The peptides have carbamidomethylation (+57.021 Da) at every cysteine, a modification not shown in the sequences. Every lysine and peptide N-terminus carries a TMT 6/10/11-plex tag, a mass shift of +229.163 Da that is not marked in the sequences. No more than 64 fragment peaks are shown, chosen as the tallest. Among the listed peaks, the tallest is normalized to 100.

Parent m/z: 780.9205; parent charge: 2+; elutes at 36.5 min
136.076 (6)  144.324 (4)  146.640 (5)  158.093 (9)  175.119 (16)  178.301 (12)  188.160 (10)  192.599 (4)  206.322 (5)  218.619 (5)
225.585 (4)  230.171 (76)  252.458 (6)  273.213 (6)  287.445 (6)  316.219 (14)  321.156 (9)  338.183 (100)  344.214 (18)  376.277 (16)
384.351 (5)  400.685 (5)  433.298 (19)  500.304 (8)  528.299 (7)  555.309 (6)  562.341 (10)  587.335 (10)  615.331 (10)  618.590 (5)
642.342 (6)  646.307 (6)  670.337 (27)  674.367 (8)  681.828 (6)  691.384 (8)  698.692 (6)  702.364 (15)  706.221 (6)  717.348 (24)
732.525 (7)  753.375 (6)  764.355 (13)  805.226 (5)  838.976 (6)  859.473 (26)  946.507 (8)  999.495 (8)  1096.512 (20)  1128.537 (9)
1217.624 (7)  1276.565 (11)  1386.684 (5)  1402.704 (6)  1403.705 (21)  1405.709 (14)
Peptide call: GGPSSSPAEEGK
P(correct): 99%
PTMs: only the fixed ones
Elemental formula: C60[13C]8H111N15[15N]2O24
Calculated mass: 1559.8197 Da
Share of listed intensity explained: 40%
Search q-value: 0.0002
From protein: Nidogen-1 (Nid1, P10493)
Residues: 164-175
Cleavage: one end was not made by the enzyme
Order taken from the database: G1-G2, P3-S4, P7-A8
Ion assignments: {"intact tag": 230.171, "a2": 316.219, "b2": 344.214, "y1": 376.277, "y2": 433.298, "a4": 500.304, "b4": 528.299, "y3": 562.341, "a5": 587.335, "b5": 615.331, "a6": 674.367, "y4": 691.384, "b6": 702.364, "y6": 859.473, "y7": 946.507, "b9": 999.495, "b10": 1128.537, "y10": 1217.624}

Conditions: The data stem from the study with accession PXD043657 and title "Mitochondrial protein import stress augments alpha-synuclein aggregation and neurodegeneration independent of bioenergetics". The sample material stems from Mus musculus. Recorded for this sample: material: spinal cord, Triton X-100 insoluble fraction; extract: 0.5% Triton X-100 insoluble fraction. Proteolytic enzyme: trypsin. Spectra were acquired on Orbitrap Fusion Lumos.